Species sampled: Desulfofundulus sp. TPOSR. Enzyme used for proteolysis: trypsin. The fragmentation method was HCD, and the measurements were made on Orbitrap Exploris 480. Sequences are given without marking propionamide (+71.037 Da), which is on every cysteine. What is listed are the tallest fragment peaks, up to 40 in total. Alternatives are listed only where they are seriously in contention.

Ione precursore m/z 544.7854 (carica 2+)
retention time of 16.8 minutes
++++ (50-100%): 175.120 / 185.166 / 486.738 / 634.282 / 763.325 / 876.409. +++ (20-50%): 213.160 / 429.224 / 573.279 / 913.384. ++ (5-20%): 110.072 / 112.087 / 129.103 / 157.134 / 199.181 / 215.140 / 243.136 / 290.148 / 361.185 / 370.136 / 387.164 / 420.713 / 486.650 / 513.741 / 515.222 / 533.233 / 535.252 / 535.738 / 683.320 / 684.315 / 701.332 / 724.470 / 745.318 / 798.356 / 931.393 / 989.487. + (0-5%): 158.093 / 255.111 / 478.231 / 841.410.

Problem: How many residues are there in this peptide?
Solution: It contains 10 residues.

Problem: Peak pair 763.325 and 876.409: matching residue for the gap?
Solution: Observed 113.084, residue mass 113.084, matched to leucine or isoleucine (L/I).

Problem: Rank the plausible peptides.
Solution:
1. VLIETGDGER | 99%

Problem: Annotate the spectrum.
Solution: 112.087 = imm R-NH3; 158.093 = y1-NH3; 175.120 = y1; 185.166 = a2; 213.160 = b2; 215.140 = internal IE-CO; 243.136 = internal IE; 361.185 = y3; 486.738 = y9-NH3^2; 515.222 = y5-H2O; 533.233 = y5; 634.282 = y6; 745.318 = y7-H2O; 763.325 = y7; 876.409 = y8; 989.487 = y9

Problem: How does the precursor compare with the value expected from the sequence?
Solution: The expected m/z is 544.7828, making the error +4.9 ppm.

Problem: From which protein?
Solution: Citramalate synthase (GFC01_03200, A0A6N7IMX6, Desulfofundulus thermobenzoicus), residues 480 to 489 (not unique: other genes encoding it, 1).